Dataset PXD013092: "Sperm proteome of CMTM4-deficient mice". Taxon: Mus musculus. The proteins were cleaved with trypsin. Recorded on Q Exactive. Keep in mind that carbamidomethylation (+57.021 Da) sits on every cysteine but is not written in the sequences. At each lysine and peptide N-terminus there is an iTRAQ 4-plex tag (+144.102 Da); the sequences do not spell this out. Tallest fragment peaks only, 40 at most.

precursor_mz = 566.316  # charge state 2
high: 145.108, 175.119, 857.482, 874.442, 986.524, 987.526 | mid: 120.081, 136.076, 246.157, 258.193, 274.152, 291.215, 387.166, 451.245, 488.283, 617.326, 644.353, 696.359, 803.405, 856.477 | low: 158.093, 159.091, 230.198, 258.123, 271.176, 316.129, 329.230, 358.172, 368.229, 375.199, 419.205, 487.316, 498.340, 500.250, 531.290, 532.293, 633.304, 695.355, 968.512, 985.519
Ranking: {"IAWEIAER": "almost certain, 99%"}
Mods: only the fixed ones
Calculated mass: 1130.6206 Da
Matched intensity: 44%
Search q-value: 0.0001
Species: Mus musculus
Peaks accounted for: 145.108 = whole tag, 158.093 = y1-NH3, 159.091 = imm. W, 175.119 = y1, 230.198 = a1, 258.193 = b1, 329.230 = b2, 358.172 = y3-NH3, 375.199 = y3, 387.166 = AWE internal, 487.316 = a3, 488.283 = y4, 500.250 = AWEI internal, 617.326 = y5, 644.353 = b4, 803.405 = y6, 874.442 = y7